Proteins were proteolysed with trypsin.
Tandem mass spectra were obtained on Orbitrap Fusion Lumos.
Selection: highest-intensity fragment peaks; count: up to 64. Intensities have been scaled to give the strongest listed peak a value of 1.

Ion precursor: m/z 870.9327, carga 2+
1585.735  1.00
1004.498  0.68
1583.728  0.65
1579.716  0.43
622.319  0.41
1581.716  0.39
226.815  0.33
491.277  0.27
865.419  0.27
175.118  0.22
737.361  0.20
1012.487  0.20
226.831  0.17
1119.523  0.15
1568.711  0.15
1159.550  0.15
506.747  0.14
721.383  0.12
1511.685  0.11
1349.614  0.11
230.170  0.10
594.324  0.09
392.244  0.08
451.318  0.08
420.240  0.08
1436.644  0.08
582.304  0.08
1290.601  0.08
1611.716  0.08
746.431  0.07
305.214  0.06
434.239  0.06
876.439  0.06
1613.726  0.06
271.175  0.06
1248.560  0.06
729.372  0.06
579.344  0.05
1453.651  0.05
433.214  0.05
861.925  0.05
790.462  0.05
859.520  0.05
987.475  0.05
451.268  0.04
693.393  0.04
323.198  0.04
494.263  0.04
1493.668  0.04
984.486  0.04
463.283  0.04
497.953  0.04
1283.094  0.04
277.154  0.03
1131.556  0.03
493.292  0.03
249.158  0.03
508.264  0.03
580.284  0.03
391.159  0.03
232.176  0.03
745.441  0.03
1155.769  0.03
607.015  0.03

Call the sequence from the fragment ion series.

Precursor (2+) at m/z 870.9327: neutral mass 1739.851 Da.

y series, read from the C-terminus, beginning at water plus a proton (19.018):
y1 175.118: +156.100 = R
y3 451.268: +276.150 = a gap that may be L/I + Y (this step gives no order)
y4 582.304: +131.036 = M
y5 729.372: +147.068 = F
y6 876.439: +147.067 = F
y7 1004.498: +128.059 = Q
y8 1119.523: +115.025 = D
y9 1248.560: +129.037 = E
y10 1349.614: +101.054 = T
Remainder from the last y ion to MH+: 391.24 = S with the terminal +304.21

In the b series, reading runs from the N-terminus and begins at a proton (1.007):
b1 392.244: +391.237 = S with the terminal +304.21
b2 493.292: +101.048 = T
b4 737.361: +244.069 = a gap that may be D + E, or M(+15.99) + P (this step gives no order)
b5 865.419: +128.058 = Q
b6 1012.487: +147.068 = F
b7 1159.550: +147.063 = F
b8 1290.601: +131.051 = M
b9 1453.651: +163.050 = Y
Mass difference, last b ion to MH+ minus H2O: 269.20 = a gap that may be L/I + R (this step gives no order)

The complement of y 175.118 lies 113.10 from b 1453.651: L/I

The matching peptide is [TMTpro]-STEDQFFMYLR; 1739.851 Da is its calculated mass. Note that the steps do not separate L from I.

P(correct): 0.99
Marked peaks: y1 175.118, y3 451.268, y4 582.304, y5 729.372, y6 876.439, y7 1004.498, y8 1119.523, y9 1248.560, y10 1349.614, b1 392.244, b2 493.292, b4 737.361, b5 865.419, b6 1012.487, b7 1159.550, b8 1290.601, b9 1453.651, y2-NH3 271.175, y3-NH3 434.239, y7-NH3 987.475, a6 984.486, a7 1131.556, parent-H2O++ 861.925, int. DQF 391.159, intact tag 305.214